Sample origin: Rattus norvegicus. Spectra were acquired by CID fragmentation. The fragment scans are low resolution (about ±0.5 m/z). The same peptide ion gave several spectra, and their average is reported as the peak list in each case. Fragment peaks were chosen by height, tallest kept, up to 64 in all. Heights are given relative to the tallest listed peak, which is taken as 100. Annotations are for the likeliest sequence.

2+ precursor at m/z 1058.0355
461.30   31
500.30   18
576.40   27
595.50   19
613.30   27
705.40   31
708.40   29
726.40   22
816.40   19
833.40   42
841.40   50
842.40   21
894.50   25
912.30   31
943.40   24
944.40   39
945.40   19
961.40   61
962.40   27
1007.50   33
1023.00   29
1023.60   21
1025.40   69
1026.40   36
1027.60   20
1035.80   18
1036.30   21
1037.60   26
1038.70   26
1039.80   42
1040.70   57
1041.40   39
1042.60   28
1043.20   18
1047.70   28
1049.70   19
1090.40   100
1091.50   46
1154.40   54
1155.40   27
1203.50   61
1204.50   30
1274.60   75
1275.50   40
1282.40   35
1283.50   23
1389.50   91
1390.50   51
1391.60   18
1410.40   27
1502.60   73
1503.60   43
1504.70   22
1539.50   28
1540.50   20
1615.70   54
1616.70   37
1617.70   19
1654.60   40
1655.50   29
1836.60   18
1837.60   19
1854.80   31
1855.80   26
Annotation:
- 461.30: y4
- 576.40: y5 +D
- 705.40: y6 +E
- 833.40: y7 +Q
- 961.40: y8 +Q
- 1090.40: y9 +E
- 1203.50: y10 +L
- 1274.60: y11 +A
- 1389.50: y12 +D
- 1502.60: y13 +L
- 1615.70: y14 +I
- 500.30: b5
- 613.30: b6 +I
- 726.40: b7 +L
- 841.40: b8 +D
- 912.30: b9 +A
- 1025.40: b10 +L
- 1154.40: b11 +E
- 1282.40: b12 +Q
- 1410.40: b13 +Q
- 1539.50: b14 +E
- 1654.60: b15 +D
- 1854.80: b17 +SI
- 816.40: y7-NH3
- 943.40: y8-H2O
- 708.40: b7-H2O
- 894.50: b9-H2O
- 1007.50: y18++ or b10-H2O
- 842.40: b8 M+1
- 962.40: y8 M+1
- 1026.40: b10 M+1
- 1091.50: y9 M+1
- 1155.40: b11 M+1
- 1204.50: y10 M+1
- 1275.50: y11 M+1
- 1283.50: b12 M+1
- 1390.50: y12 M+1
- 1503.60: y13 M+1
- 1540.50: b14 M+1
- 1616.70: y14 M+1
- 1655.50: b15 M+1
- 1855.80: b17 M+1
Likeliest peptide: TPMGIILDALEQQEDSINK
Probability: 0.99
Modified residues: none
Elemental formula: C90H151N23O33S
Backbone bonds with an ion: 12 of 18
Protein: PRA1 family protein 3 (Arl6ip5, Q9ES40)
Protein positions: 160-178
Organism: Rattus norvegicus
Residues the ladder does not order: T1-I5, S16-I17, N18-K19